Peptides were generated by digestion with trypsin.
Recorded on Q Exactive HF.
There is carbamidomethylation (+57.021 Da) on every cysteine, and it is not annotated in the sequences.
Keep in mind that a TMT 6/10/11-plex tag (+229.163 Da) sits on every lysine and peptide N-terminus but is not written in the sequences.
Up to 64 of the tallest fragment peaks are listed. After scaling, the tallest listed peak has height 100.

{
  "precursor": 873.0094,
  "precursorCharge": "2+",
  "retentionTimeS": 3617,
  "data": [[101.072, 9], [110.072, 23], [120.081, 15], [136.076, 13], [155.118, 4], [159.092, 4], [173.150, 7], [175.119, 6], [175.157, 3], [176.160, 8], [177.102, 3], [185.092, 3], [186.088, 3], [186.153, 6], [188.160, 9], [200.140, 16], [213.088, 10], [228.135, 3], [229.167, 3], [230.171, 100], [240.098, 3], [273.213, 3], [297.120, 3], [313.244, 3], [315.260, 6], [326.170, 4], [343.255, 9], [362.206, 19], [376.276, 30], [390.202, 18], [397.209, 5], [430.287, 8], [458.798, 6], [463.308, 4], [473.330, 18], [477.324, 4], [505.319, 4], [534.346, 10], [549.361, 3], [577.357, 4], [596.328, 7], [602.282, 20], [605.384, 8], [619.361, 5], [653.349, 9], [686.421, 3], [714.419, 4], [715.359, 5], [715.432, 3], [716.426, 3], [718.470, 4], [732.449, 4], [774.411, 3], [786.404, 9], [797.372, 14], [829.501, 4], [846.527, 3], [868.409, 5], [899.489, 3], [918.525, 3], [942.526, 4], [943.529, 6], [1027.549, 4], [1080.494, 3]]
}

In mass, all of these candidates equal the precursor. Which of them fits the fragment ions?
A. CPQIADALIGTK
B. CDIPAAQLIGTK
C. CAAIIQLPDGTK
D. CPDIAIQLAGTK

Answer: D
The number of matched b and y ions is 4 for A, 6 for B, 4 for C and 11 for D.

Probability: 0.99
Fragment matches: 376.276 is y1, 477.324 is y2, 534.346 is y3, 605.384 is y4, 718.470 is y5, 846.527 is y6, 390.202 is b1, 602.282 is b3, 786.404 is b5, 899.489 is b6, 1027.549 is b7, 829.501 is y6-NH3, 362.206 is a1, 326.170 is internal-PDI, 397.209 is internal-PDIA, 101.072 is imm(Q), 230.171 is cleaved tag